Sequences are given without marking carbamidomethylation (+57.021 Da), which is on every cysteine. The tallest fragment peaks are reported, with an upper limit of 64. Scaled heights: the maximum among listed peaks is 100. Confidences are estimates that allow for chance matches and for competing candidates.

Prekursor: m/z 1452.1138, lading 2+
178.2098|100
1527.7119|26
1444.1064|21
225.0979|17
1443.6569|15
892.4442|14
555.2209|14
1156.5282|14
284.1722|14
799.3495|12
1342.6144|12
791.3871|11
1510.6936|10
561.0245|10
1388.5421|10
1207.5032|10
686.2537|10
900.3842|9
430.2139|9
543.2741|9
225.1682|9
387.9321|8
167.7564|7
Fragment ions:
- 284.17: y2 +HK
- 543.27: y4 +CV
- 791.39: y6 +TF
- 892.44: y7 +T
- 1156.53: y9 +TY
- 1342.61: y10 +W
- 1527.71: y12 +GQ
- 225.10: b2 +SH
- 555.22: b5 +SDQ
- 686.25: b6 +M
- 799.35: b7 +L
- 900.38: b8 +T
- 1510.69: y12-NH3
First choice: SHSDQMLTCNSDGQWTYTTFCVHK
P(correct): 0.99
Formula: C122H179N35O42S3 | Mass error: +0.7 ppm | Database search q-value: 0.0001 | Residues whose order the peaks leave open: S1-H2, S3-Q5, C9-D12, G13-Q14, T16-Y17, T19-F20, C21-V22, H23-K24

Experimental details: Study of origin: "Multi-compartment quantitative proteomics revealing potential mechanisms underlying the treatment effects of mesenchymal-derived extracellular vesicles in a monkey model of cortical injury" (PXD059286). Sample species: Macaca mulatta. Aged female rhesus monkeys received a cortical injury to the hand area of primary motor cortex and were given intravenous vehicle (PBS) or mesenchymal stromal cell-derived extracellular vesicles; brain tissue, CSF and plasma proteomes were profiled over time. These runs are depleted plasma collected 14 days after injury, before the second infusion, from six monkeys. Sample details: material: depleted plasma; health: cortical injury of primary motor cortex; time: 14 days after injury (before second infusion). Digestion enzyme: trypsin. Fragment spectra were generated by HCD and measured on Orbitrap Fusion Lumos.